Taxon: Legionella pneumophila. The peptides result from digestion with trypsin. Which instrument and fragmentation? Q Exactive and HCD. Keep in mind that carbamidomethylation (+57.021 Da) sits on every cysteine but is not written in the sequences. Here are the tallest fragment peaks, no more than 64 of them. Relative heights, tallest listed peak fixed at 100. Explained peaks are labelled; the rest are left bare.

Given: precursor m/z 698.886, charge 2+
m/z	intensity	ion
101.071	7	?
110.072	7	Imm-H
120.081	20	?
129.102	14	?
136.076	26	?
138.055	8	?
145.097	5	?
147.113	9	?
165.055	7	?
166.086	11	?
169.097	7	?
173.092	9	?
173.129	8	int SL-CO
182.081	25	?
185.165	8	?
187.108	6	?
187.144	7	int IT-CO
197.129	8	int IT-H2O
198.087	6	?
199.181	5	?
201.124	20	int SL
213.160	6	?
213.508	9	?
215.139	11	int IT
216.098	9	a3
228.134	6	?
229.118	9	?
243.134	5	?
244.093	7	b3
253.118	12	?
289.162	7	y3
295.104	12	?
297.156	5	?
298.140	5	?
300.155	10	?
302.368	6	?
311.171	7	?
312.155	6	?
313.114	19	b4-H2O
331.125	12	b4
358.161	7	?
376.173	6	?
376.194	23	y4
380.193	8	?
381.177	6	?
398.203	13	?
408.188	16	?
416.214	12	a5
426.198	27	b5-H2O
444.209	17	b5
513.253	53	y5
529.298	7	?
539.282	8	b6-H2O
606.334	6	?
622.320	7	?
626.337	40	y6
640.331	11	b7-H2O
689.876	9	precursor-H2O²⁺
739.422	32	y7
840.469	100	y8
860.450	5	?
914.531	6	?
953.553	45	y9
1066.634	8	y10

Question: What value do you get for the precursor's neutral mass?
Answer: It is 1395.757 Da, since (m/z − 1.00728) × 2 gives that value.

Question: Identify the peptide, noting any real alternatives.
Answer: EGGSLITLIHSGGR - high

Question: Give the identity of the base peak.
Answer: Ion y8 is the peak at m/z 840.469: the last 8 residues (TLIHSGGR), charge 1+.

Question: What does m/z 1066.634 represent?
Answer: The signal at m/z 1066.634 corresponds to y10, namely the last 10 residues (LITLIHSGGR), charge 1+.

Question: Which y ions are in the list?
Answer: y3, y4, y5, y6, y7, y8, y9 and y10.